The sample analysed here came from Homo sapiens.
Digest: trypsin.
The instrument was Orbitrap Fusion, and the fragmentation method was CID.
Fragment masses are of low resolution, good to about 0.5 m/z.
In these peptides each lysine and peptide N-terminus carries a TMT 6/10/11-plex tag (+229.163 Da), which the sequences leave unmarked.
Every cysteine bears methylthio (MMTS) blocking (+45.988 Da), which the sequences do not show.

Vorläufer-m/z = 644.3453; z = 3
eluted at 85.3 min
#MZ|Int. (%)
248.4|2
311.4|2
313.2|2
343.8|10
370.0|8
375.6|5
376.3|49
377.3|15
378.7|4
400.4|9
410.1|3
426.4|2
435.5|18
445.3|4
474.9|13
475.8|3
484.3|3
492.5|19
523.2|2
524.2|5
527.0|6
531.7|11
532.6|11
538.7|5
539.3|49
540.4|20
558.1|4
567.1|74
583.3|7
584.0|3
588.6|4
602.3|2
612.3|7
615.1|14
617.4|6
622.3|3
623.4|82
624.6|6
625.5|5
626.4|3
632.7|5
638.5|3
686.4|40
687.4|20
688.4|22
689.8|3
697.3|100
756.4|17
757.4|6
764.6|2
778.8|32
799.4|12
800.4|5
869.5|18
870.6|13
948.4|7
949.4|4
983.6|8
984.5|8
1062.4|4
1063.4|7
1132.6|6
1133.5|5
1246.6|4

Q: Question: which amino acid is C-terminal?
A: Residue: lysine (K).

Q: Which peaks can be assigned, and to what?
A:
y3(2+)	343.8
y1	376.3
y1 13C	377.3
b6(2+)	378.7
y4(2+)	400.4
b7(2+)	435.5
b3	445.3
y5(2+)	474.9
b8(2+)	492.5
b4-H2O	524.2
y6(2+)	531.7
y2	539.3
y2 13C	540.4
b9(2+)	567.1
b10(2+)	623.4
y3	686.4
y3 13C	687.4
b11(2+)	697.3
b6	756.4
b6 13C	757.4
b12(2+)	778.8
y4	799.4
y4 13C	800.4
b7	869.5
b7 13C	870.6
y5	948.4
y5 13C	949.4
b8	983.6
y6	1062.4
b9	1132.6
b9 13C	1133.5

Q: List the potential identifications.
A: AGSPTLLNCLM[Oxidation]YK (confident, 99%)

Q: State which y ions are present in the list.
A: y1, y2, y3, y4, y5 and y6.